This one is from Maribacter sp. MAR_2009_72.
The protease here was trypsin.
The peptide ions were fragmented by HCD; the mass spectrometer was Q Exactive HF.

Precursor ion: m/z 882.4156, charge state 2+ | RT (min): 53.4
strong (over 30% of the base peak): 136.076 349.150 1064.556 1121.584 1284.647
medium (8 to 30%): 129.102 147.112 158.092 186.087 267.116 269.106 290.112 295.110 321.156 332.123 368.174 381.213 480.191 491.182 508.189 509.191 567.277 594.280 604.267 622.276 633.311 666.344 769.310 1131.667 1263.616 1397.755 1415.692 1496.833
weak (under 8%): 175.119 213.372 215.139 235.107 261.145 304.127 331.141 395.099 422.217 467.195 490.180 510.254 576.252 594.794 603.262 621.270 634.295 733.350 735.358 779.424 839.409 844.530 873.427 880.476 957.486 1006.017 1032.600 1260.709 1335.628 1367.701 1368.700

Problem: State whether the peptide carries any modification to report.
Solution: None.

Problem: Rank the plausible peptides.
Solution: NAYMYGPSTIVGEAYK - 99%

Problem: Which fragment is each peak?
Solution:
mz,ion
129.102,y1-H2O
136.076,immonium Y
147.112,y1
158.092,a2
186.087,b2
215.139,int(TI)
235.107,int(AY)
267.116,int(YM-CO)
295.110,int(YM)
321.156,a3
331.141,b3-H2O
332.123,b3-NH3
349.150,b3
381.213,y3
480.191,b4
510.254,y4
567.277,y5
666.344,y6
779.424,y7
880.476,y8
1064.556,y10
1121.584,y11
1284.647,y12
1415.692,y13

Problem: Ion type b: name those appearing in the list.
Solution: b2, b3 and b4.

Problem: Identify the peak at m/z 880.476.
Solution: Ion y8 is the peak at m/z 880.476: the last 8 residues (TIVGEAYK), charge 1+.

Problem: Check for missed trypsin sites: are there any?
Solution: Count: 0.